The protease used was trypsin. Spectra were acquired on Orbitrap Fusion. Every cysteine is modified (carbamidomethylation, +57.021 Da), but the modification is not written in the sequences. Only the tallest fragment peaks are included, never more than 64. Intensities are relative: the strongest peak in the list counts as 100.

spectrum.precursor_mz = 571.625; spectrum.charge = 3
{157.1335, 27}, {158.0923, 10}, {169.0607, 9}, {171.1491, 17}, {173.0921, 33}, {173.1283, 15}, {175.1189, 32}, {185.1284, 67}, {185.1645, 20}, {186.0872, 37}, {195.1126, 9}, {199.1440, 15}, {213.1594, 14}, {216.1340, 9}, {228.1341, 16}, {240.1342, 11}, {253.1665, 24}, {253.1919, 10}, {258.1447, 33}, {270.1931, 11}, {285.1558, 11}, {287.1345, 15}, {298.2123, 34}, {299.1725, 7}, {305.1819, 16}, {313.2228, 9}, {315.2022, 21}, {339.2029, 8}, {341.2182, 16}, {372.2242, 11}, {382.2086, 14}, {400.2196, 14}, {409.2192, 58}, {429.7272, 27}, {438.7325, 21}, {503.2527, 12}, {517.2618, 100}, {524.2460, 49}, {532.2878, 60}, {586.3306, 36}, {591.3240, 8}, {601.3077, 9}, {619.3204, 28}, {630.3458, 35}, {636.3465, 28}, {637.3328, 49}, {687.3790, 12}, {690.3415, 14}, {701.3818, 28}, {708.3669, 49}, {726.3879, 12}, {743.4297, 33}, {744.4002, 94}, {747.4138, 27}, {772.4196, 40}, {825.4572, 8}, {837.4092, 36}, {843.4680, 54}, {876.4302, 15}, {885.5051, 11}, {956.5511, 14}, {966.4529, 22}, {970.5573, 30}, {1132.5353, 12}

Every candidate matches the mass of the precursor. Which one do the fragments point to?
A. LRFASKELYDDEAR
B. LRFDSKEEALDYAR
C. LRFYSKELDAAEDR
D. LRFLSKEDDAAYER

B

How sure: 99%
Assigned peaks: 532.2878 (b4); 409.2192 (y3); 524.2460 (y4); 637.3328 (y5); 708.3669 (y6); 837.4092 (y7); 175.1189 (y1); 619.3204 (b5); 747.4138 (b6); 429.7272 (b7-H2O²⁺); 253.1665 (b2-NH3); 966.4529 (y8); 438.7325 (b7²⁺); 503.2527 (b8²⁺); 270.1931 (b2); 158.0923 (y1-NH3); 601.3077 (b5-H2O); 591.3240 (a5)